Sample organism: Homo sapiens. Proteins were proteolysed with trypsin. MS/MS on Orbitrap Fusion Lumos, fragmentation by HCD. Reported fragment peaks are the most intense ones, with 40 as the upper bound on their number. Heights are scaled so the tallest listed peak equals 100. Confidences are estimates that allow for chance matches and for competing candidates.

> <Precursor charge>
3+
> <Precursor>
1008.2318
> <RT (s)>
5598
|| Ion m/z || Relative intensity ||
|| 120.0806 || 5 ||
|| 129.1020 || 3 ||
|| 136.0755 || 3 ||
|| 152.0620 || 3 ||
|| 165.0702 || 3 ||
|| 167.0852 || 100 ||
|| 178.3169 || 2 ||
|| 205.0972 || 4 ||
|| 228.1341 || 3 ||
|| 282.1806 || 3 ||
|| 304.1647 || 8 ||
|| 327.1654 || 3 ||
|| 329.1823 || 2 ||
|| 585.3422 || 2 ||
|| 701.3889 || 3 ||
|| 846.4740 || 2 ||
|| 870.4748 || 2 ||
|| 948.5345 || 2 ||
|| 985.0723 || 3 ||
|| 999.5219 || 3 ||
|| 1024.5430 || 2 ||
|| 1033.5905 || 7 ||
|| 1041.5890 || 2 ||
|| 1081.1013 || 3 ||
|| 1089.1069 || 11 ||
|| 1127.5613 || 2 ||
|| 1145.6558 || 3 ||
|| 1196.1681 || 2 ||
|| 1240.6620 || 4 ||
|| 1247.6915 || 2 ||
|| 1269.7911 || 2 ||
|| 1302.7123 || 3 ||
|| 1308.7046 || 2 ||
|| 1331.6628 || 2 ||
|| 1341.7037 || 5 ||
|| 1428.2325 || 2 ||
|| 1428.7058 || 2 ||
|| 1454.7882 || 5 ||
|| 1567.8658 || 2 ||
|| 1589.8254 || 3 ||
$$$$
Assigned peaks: 120.0806 [immonium F], 129.1020 [y1-H2O], 136.0755 [immonium Y], 205.0972 [b2], 282.1806 [LPA internal], 304.1647 [b3], 329.1823 [VQT internal], 585.3422 [y4], 846.4740 [b8], 870.4748 [y7], 948.5345 [y16 2+], 999.5219 [y8], 1089.1069 [y19 2+], 1127.5613 [y9], 1145.6558 [y20 2+], 1196.1681 [y21 2+], 1240.6620 [y10], 1341.7037 [y11], 1454.7882 [y12], 1567.8658 [y13]
Assignment: FGVVQTTLPAILNTLLTLQEAVDKYFK, 0.99
Modifications: none | Chemical formula: C142H228N32O40 | Monoisotopic mass: 3021.6791 Da | Error: -1.8 ppm | Bonds covered: 14 of 26 | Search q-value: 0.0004 | Stretches of unproven order: F1-G2, V4-T6, P9-I11, L12-T14, A21-D23, K24-K27